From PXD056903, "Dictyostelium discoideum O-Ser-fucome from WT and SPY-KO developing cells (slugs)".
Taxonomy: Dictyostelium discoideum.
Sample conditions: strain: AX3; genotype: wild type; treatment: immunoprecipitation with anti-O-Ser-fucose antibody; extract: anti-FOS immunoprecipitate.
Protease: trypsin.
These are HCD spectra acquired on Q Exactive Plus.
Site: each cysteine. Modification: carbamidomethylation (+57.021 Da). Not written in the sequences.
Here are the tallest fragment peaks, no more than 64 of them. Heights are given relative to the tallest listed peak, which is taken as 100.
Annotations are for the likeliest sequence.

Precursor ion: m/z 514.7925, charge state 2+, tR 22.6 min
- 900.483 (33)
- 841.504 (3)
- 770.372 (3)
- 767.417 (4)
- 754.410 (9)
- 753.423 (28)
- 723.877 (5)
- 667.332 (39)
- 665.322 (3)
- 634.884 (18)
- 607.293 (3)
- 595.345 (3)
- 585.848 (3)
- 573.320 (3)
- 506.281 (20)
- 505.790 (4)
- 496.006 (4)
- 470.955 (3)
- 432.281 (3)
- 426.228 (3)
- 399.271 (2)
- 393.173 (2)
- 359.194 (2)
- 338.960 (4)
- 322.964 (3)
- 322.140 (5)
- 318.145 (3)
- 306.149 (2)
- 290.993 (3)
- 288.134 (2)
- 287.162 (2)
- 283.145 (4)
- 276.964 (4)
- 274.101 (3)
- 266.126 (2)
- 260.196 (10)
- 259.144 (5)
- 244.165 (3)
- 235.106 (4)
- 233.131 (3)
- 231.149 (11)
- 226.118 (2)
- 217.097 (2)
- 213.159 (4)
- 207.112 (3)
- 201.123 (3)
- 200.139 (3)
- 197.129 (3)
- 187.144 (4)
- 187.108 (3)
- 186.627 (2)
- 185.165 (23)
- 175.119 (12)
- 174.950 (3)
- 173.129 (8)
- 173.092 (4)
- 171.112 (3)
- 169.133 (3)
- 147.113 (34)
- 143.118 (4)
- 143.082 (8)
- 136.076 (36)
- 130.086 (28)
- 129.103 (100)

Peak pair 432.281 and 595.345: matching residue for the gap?
For a gap of 163.064, the match is tyrosine (Y), with residue mass 163.063.

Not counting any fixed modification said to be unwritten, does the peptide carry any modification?
No, none to report.

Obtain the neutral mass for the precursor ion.
1027.570 Da, i.e. (m/z − 1.00728) × 2.

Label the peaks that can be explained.
y1+ (147.113) | y2+ (260.196) | y4+ (432.281) | y5+ (595.345) | y8+ (900.483) | y1-H2O+ (129.103) | y1-NH3+ (130.086) | b2-NH3+ (259.144) | parent-H2O++ (505.790) | parent-NH3++ (506.281) | internal-SAY (322.140) | imm. Y (136.076)

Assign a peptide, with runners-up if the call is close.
{"KFSAYATLK": 0.99}

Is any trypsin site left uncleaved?
1, namely after K1.

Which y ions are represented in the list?
y1, y2, y4, y5 and y8.

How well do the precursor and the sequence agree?
Error in ppm: +0.2 (calculated m/z 514.7924).

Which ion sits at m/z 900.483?
For m/z 900.483, the assignment is y8+: the last 8 residues (FSAYATLK), charge 1+.